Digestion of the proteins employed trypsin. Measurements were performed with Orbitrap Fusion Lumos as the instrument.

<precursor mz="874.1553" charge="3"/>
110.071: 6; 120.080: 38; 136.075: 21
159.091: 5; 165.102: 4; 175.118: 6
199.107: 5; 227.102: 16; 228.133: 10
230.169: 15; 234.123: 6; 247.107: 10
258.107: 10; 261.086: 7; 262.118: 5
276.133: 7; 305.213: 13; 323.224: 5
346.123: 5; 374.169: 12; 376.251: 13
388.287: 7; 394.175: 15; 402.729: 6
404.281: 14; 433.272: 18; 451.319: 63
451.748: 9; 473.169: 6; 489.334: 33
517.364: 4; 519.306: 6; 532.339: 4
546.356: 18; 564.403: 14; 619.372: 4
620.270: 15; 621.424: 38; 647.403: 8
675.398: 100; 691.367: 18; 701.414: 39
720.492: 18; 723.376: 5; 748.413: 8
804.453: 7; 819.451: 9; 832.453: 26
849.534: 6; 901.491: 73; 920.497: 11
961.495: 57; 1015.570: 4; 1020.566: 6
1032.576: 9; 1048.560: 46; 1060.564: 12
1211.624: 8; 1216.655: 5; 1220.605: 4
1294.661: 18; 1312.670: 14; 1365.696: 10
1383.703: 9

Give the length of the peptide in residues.
Number of residues: 17.

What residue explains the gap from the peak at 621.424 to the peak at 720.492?
Gap 99.068: valine (V), residue mass 99.068.

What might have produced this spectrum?
[+304.2071]-QLEPEFYTALFQEVGLK[+304.2071]
Posterior probability: 99%

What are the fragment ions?
y1 (451.32) | y2 (564.40) | y3 (621.42) | y4 (720.49) | y5 (849.53) | y8^2+ (619.37) | b1 (433.27) | b2 (546.36) | b3 (675.40) | b5 (901.49) | b6 (1048.56) | b7 (1211.62) | b8 (1312.67) | b9 (1383.70) | b8-H2O (1294.66) | b9-H2O (1365.70) | a3 (647.40) | a6 (1020.57) | internal EP-CO (199.11) | internal EP (227.10) | internal QE (258.11) | internal FQ (276.13) | internal PEF (374.17) | immonium F (120.08) | immonium Y (136.08) | tag ion (305.21)

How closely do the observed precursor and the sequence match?
Against the calculated m/z of 874.1555, the error is -0.2 ppm.

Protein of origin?
Ral GTPase-activating protein subunit beta (Ralgapb, Q8BQZ4), residues 1464 to 1480.